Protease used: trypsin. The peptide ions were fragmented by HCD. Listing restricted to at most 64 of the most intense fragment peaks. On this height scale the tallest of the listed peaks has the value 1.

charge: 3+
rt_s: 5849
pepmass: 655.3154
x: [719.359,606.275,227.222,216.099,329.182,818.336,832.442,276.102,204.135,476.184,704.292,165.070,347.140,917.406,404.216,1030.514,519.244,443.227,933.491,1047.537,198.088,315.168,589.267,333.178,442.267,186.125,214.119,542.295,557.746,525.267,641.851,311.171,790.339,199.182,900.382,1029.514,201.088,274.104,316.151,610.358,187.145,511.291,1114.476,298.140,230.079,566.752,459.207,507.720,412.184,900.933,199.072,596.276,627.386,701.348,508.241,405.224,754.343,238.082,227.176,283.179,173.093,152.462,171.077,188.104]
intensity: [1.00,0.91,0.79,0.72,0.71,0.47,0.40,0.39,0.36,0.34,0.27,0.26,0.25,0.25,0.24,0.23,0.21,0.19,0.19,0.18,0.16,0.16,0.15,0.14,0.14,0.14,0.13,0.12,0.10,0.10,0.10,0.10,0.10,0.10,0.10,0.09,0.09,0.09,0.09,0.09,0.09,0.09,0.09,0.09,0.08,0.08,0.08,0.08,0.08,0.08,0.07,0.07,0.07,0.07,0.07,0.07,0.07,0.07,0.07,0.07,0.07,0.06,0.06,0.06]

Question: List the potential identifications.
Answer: M(ox)QAELDNVNTLLSDAEGK 0.99

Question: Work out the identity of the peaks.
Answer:
* 173.09 = int. AE-CO
* 186.13 = y2-H2O
* 188.10 = int. NT-CO
* 198.09 = int. NT-H2O
* 199.18 = int. LL-CO
* 201.09 = int. AE
* 204.14 = y2
* 214.12 = int. NV
* 216.10 = int. NT
* 227.18 = int. LL
* 230.08 = int. DN
* 274.10 = int. SDA
* 276.10 = b2
* 311.17 = int. NTL-H2O
* 315.17 = y3-H2O
* 316.15 = y3-NH3
* 329.18 = int. NTL
* 333.18 = y3
* 347.14 = b3
* 404.22 = y4
* 412.18 = b4-CH4SO
* 442.27 = int. NTLL
* 476.18 = b4
* 519.24 = y5
* 525.27 = b5-CH4SO
* 589.27 = b5
* 606.28 = y6
* 701.35 = y7-H2O
* 704.29 = b6
* 719.36 = y7
* 754.34 = b7-CH4SO
* 790.34 = a7
* 818.34 = b7
* 832.44 = y8
* 900.38 = b8-NH3
* 917.41 = b8
* 933.49 = y9
* 1030.51 = y10-NH3
* 1047.54 = y10

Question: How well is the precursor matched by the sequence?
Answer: Expected m/z 655.3141; deviation +2.0 ppm.

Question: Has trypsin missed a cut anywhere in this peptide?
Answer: It has none.

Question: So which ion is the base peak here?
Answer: The peak at m/z 719.359 belongs to y7, i.e. the last 7 residues (LSDAEGK), charge 1+.

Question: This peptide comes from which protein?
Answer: Myosin-9 isoform X1 (myh9b, A0AC58J082), residues 1281 to 1298.